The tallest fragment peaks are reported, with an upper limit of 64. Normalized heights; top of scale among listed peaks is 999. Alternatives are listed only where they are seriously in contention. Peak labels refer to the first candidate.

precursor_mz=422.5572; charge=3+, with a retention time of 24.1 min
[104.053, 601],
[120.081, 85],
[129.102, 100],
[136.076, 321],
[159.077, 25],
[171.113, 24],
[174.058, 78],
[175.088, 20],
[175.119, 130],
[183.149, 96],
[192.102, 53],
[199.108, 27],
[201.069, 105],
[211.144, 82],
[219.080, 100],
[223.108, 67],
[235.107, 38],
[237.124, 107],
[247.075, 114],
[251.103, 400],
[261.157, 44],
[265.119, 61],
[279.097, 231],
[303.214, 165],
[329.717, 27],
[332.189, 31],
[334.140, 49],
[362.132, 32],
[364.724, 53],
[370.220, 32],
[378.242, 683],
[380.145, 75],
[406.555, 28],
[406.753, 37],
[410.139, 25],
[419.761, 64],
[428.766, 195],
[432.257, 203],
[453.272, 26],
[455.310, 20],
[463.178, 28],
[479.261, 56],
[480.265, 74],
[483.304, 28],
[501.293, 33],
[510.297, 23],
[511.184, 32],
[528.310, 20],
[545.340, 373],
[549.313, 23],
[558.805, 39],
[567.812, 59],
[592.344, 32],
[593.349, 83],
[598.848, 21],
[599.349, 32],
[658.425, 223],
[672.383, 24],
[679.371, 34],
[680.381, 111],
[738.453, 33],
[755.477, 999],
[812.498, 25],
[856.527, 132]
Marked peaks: 175.119 (y1 +R) | 303.214 (y2 +K) | 432.257 (y3 +E) | 545.340 (y4 +I) | 658.425 (y5 +L) | 329.717 (y5^2) | 755.477 (y6 +P) | 378.242 (y6^2) | 856.527 (y7 +T) | 428.766 (y7^2) | 510.297 (y8^2 +Y) | 567.812 (y9^2 +D) | 247.075 (b2 +MD) | 410.139 (b3 +Y) | 511.184 (b4 +T) | 528.310 (y4-NH3) | 738.453 (y6-NH3) | 419.761 (y7-H2O^2) | 501.293 (y8-H2O^2) | 558.805 (y9-H2O^2) | 219.080 (a2) | 171.113 (internal-TP-CO) | 183.149 (internal-PL-CO) | 199.108 (internal-TP) | 211.144 (internal-PL) | 237.124 (internal-YT-CO) | 251.103 (internal-DY-CO) | 265.119 (internal-YT) | 279.097 (internal-DY) | 362.132 (internal-DYT-H2O) | 380.145 (internal-DYT) | 453.272 (internal-PLIE) | 104.053 (immonium M) | 136.076 (immonium Y)
Possible sequences:
1) MDYTPLIEKR 0.99
Calculated mass: 1264.6486 Da
Explained intensity: 80%
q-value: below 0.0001
Protein match: Peptide chain release factor 1 (prfA, B2UL99)
Location: 1-10
Protein's organism: Akkermansia muciniphila
Order not fixed by the main ion series: none

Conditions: The sample was prepared from Akkermansia muciniphila ATCC BAA-835. The sample: strain: MucT (ATCC BAA-835); material: cells; medium: basal medium; treatment: vehicle control; time: 12 h. Digest: trypsin. Spectra from Orbitrap Exploris 480, fragmentation method HCD.